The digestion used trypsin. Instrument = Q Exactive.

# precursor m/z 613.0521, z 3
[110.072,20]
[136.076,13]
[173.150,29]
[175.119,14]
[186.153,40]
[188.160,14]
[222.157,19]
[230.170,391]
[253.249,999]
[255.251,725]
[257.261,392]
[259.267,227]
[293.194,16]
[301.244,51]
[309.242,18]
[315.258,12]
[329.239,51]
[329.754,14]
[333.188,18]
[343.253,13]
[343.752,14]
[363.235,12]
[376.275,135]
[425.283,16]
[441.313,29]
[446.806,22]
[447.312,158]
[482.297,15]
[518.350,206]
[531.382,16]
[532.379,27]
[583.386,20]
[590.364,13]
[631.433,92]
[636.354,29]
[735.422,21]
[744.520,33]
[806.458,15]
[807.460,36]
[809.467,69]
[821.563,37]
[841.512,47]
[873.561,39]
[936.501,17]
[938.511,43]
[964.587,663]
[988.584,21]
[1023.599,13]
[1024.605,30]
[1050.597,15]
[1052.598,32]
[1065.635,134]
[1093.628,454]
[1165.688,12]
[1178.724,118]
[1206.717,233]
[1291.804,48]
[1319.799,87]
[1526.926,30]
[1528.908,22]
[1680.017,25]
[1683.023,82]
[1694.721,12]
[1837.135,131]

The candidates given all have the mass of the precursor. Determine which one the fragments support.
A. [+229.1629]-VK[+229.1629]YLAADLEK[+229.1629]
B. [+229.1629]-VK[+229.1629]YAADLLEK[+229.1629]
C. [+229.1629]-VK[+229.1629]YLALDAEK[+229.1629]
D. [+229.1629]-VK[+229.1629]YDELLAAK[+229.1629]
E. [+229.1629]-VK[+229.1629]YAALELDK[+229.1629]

D, namely [+229.1629]-VK[+229.1629]YDELLAAK[+229.1629].

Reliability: almost certain, 99%
Peak labels: {"964.587": "b4", "1093.628": "b5", "230.170": "intact tag", "1206.717": "b6", "518.350": "y3", "447.312": "y2", "376.275": "y1", "1065.635": "a5", "1837.135": "prec", "1178.724": "a6", "631.433": "y4", "1319.799": "b7", "301.244": "a1", "329.239": "b1", "1291.804": "a7", "873.561": "y6", "821.563": "a3", "744.520": "y5", "636.354": "int(K[+229.1629]YD)", "988.584": "y7", "425.283": "b3 2+", "343.752": "b2 2+", "136.076": "imm. Y"}